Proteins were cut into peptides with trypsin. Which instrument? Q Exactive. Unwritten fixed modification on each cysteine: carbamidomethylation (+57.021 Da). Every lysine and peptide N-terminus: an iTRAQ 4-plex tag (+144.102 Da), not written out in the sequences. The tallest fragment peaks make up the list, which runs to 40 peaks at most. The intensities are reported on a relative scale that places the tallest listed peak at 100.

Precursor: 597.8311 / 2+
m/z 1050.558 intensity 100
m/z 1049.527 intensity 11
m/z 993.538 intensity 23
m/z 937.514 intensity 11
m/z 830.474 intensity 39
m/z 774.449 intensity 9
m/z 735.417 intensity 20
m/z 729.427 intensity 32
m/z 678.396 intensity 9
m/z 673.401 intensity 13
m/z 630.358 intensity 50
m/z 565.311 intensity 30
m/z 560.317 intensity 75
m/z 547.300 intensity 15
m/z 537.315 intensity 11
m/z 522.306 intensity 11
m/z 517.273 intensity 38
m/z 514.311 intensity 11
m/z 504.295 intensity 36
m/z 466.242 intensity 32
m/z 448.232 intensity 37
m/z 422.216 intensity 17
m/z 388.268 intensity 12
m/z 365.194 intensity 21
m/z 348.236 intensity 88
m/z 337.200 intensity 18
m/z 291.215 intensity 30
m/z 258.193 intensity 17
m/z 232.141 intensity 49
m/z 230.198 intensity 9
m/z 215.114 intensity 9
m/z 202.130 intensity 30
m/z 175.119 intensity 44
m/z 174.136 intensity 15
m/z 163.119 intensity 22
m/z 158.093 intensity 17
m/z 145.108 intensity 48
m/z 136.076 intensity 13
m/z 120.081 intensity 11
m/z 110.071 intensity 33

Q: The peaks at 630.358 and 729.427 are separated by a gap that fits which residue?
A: Gap of 99.069 observed, consistent with residue mass 99.068 for valine (V).

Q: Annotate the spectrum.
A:
175.119	y1
232.141	y2
517.273	y5
630.358	y6
729.427	y7
830.474	y8
993.538	y9
202.130	b1
365.194	b2
466.242	b3
565.311	b4
678.396	b5
735.417	b6
158.093	y1-NH3
215.114	y2-NH3
448.232	b3-H2O
547.300	b4-H2O
174.136	a1
337.200	a2
537.315	a4
136.076	imm Y
145.108	tag ion

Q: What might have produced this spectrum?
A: GYTVLGVEGR [high, 99%]

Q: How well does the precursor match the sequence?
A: The m/z should be 597.8336 in theory, so the error is -4.2 ppm.